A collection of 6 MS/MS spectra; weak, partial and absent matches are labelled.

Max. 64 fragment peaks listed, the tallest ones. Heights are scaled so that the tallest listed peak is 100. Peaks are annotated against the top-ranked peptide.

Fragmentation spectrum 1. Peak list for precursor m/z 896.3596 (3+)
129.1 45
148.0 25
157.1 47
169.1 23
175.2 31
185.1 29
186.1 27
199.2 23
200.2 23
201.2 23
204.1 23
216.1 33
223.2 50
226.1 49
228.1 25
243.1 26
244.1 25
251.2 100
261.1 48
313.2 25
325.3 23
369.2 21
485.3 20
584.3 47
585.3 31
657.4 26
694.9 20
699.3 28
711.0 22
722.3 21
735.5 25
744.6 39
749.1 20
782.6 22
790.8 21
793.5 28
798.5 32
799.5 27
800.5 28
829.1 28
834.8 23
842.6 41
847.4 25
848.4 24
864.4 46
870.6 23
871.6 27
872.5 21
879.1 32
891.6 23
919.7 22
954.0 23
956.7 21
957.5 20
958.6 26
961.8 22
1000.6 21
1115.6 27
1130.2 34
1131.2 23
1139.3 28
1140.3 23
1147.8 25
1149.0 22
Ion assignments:
mz,ion
157.1,a(2) or y(1)-H2O
175.2,y(1)
185.1,b(2)
313.2,b(3)
584.3,y(4)
657.4,b(7)
699.3,y(5)
744.6,y(19)³⁺ or b(8)
800.5,y(6)
871.6,y(7)
1000.6,y(8)
1115.6,y(9)
1139.3,y(21)-H3PO4²⁺
Proposed sequence: SPQGSAESTSS[Phospho]DKDDDEATDYVFR
Probability: 0.45
Other possibilities: SPQGSAESTS[Phospho]SDKDDDEATDYVFR 0.25; SPQGSAES[Phospho]TSSDKDDDEATDYVFR 0.10; SPQGSAEST[Phospho]SSDKDDDEATDYVFR 0.10
The doubt is over which residue is modified.

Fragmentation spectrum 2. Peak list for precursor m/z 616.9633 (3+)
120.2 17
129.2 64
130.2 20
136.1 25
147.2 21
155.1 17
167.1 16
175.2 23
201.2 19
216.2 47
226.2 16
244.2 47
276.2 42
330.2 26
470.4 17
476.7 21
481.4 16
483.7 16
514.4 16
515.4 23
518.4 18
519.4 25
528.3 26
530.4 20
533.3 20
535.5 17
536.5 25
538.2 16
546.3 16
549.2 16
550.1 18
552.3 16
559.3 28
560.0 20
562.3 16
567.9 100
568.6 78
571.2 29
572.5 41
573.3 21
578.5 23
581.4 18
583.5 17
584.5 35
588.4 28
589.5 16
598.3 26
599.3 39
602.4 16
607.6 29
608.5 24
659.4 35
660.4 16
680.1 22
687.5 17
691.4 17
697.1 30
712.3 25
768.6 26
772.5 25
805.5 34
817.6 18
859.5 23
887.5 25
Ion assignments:
mz,ion
129.2,y(1)-H2O
147.2,y(1)
216.2,b(2)
226.2,y(2)-H2O
244.2,y(2)
330.2,y(6)²⁺
530.4,y(5)
536.5,y(10)²⁺
584.5,prec-H3PO4³⁺
599.3,y(12)-H3PO4²⁺
659.4,y(6)
697.1,y(13)²⁺
768.6,y(15)-H3PO4²⁺
772.5,y(7)
817.6,y(15)²⁺
887.5,y(8)
Proposed sequence: TNLKPGS[Phospho]PSDLENATPK
Probability: 0.95

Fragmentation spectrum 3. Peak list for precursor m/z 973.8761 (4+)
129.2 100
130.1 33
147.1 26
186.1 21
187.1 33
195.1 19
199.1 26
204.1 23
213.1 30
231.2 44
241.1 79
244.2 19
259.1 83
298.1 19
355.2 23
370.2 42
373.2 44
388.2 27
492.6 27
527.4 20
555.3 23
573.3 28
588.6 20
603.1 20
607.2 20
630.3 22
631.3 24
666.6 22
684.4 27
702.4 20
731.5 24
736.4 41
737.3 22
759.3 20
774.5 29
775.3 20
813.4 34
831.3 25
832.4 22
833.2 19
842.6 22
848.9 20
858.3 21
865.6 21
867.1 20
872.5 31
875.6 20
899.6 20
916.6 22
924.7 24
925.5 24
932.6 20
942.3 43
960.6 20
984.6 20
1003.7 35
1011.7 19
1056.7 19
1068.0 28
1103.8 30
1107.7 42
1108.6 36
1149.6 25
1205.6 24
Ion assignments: none
Proposed sequence: not identified

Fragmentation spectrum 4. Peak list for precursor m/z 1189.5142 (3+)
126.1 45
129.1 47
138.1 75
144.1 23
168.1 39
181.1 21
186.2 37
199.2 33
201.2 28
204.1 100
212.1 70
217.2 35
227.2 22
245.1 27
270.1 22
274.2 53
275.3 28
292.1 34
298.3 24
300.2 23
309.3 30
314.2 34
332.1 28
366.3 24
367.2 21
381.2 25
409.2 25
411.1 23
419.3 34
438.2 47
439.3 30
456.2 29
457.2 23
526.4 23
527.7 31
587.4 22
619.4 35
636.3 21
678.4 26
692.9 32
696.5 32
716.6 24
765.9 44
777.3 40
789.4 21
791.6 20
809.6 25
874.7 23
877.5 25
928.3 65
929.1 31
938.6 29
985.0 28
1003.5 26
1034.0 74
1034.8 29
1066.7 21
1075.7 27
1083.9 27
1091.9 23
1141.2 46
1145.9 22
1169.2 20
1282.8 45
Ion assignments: none
Proposed sequence: no peptide assigned

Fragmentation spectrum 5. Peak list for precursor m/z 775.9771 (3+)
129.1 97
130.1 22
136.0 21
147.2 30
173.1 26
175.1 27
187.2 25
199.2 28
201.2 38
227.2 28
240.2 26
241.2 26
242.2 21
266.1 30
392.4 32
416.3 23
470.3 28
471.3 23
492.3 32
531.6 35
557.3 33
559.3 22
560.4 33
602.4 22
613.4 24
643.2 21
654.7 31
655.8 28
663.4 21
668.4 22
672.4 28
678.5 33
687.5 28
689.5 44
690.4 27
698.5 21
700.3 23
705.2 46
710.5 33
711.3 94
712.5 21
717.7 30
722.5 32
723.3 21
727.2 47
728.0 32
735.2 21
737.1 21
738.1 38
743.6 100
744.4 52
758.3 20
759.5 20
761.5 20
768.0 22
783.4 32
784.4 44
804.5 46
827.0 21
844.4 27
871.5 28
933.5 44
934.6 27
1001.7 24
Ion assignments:
mz,ion
175.1,y(1)
227.2,b(2)-NH3
416.3,y(3)
531.6,y(4)
560.4,y(10)²⁺
602.4,y(5)
672.4,y(6)-NH3
687.5,b(6)
689.5,y(6)
737.1,y(13)²⁺
743.6,prec-H3PO4³⁺
804.5,y(7)
871.5,b(8)-H3PO4
933.5,y(8)
934.6,y(8)+i
Proposed sequence: KDSNELS[Phospho]DS[Phospho]AGEEDSADLKR
Probability: 0.75
Other possibilities: KDS[Phospho]NELSDS[Phospho]AGEEDSADLKR 0.15; KDS[Phospho]NELS[Phospho]DSAGEEDSADLKR 0.05
The doubt is over which residue is modified.

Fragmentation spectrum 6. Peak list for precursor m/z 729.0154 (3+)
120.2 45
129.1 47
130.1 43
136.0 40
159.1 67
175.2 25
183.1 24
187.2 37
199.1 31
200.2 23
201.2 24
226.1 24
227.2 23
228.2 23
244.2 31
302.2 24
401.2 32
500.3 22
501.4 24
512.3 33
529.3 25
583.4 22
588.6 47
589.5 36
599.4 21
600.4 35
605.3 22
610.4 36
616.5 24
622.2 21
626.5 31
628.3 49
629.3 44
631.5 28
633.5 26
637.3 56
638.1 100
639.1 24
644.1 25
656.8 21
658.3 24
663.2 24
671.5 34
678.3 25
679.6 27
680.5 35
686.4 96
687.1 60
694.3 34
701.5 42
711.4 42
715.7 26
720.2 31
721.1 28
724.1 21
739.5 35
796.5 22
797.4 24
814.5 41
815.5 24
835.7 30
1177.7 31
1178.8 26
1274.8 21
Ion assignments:
mz,ion
129.1,y(1)-H2O
159.1,immonium W
226.1,y(2)-H2O
228.2,b(2)
244.2,y(2)
501.4,a(5)
529.3,b(5)
610.4,b(11)²⁺
626.5,y(5)
628.3,b(6)
638.1,y(11)²⁺
658.3,b(12)-H2O²⁺
686.4,y(12)²⁺
724.1,b(13)²⁺
739.5,y(6)
796.5,b(7)-H2O
797.4,b(7)-NH3
814.5,b(7)
815.5,b(7)+i
1177.7,y(10)
1178.8,y(10)+i
1274.8,y(11)
Proposed sequence: QVDEGVWPPPNNLLSQS[Phospho]PK
Probability: 0.75
Other possibilities: QVDEGVWPPPNNLLS[Phospho]QSPK 0.25
The doubt is over which residue is modified.

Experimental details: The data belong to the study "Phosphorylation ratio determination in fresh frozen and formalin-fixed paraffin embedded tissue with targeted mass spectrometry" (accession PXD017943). The sample was prepared from Homo sapiens. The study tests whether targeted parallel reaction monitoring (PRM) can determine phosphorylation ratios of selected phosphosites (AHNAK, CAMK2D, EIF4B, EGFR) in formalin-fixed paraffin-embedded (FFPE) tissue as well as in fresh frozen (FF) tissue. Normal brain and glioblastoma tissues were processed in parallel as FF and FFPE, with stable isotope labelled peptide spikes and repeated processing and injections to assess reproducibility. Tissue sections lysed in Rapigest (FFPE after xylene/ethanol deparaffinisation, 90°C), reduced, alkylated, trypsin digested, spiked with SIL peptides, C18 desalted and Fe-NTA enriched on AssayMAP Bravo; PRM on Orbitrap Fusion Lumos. Instrument = Orbitrap Fusion Lumos. Expect fragment mass errors of up to 0.5 m/z.